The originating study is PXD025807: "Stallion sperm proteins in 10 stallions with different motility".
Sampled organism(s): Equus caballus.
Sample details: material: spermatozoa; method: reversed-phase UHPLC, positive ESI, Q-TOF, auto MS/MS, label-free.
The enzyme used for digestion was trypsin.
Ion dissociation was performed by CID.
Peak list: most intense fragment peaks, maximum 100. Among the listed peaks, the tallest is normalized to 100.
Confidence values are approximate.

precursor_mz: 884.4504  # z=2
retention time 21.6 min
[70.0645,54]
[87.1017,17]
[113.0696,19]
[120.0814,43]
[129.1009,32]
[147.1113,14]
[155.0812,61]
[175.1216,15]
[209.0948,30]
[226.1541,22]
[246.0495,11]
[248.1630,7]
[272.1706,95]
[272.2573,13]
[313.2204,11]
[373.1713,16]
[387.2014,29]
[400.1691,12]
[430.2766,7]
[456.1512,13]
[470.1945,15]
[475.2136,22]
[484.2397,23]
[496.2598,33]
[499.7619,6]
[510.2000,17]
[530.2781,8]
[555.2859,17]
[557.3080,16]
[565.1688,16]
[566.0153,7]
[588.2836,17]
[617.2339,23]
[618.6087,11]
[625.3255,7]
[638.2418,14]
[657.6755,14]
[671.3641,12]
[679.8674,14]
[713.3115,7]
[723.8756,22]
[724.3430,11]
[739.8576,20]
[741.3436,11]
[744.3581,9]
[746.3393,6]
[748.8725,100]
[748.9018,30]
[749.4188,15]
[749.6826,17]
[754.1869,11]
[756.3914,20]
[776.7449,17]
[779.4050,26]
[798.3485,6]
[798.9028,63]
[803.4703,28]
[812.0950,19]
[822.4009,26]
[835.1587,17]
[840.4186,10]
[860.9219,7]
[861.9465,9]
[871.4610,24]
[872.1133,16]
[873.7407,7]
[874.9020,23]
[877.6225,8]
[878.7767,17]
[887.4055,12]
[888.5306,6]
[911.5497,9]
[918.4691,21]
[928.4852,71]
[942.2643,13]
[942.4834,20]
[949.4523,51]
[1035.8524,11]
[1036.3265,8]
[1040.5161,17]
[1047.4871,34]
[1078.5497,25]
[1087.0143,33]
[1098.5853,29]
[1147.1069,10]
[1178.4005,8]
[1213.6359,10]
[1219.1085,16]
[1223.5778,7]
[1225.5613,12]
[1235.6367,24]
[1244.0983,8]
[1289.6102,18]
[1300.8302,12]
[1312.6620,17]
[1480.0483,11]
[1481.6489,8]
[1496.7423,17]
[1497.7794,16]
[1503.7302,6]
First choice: ATVPWDAVGSQVVADPR - firm, 99%
Calculated mass: 1766.8951 Da
Error: -5.0 ppm
Backbone bonds with an ion: 10 of 16
Order taken from the database: A1-V3, P4-W5, S10-V12, V13-A14
Ion assignments: 70.0645 = immonium P, 155.0812 = b2-H2O, 175.1216 = y1, 272.1706 = y2, 387.2014 = y3, 555.2859 = b5, 557.3080 = y5, 741.3436 = b7, 748.8725 = y14(2+), 822.4009 = b8-H2O, 840.4186 = b8, 871.4610 = y8, 928.4852 = y9, 1098.5853 = y11, 1213.6359 = y12, 1496.7423 = b15